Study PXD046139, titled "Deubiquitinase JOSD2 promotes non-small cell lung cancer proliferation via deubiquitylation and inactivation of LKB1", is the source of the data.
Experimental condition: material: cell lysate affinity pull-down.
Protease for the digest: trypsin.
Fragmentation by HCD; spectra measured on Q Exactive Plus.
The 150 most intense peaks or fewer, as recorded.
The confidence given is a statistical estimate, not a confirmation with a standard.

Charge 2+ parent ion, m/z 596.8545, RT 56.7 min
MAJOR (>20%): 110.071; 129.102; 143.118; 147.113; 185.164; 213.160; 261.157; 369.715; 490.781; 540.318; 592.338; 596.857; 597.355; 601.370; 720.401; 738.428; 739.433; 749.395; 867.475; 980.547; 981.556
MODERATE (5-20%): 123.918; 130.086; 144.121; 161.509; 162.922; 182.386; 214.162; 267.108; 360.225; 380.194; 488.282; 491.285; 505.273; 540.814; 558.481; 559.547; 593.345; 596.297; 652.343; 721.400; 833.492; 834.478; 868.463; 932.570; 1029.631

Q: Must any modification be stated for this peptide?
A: No, nothing to report.

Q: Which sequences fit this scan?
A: LVIEHIQVNK
Certainty: 0.99

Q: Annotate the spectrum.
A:
Imm-H 110.07
y1-H2O 129.10
y1-NH3 130.09
y1 147.11
a2 185.16
b2 213.16
b2 isotope 214.16
y2 261.16
int EH 267.11
y3 360.23
y6++ 369.72
int IEH 380.19
y4 488.28
y8++ 490.78
y8++ isotope 491.29
y9++ 540.32
b5 592.34
b5 isotope 593.35
precursor++ 596.86
precursor++ isotope 597.36
y5 601.37
y6 738.43
y6 isotope 739.43
b7 833.49
y7 867.48
b8 932.57
y8 980.55
y8 isotope 981.56

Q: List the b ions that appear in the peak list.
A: b2, b5, b7 and b8.

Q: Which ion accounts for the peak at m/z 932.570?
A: That's b8 at m/z 932.570, in other words the first 8 residues (LVIEHIQV), charge 1+.

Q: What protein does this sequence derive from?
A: Large ribosomal subunit protein uL22 (RPL17, P18621), residues 112 to 121.

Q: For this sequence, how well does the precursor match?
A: Since the calculated m/z is 596.8561, the error works out to -2.6 ppm.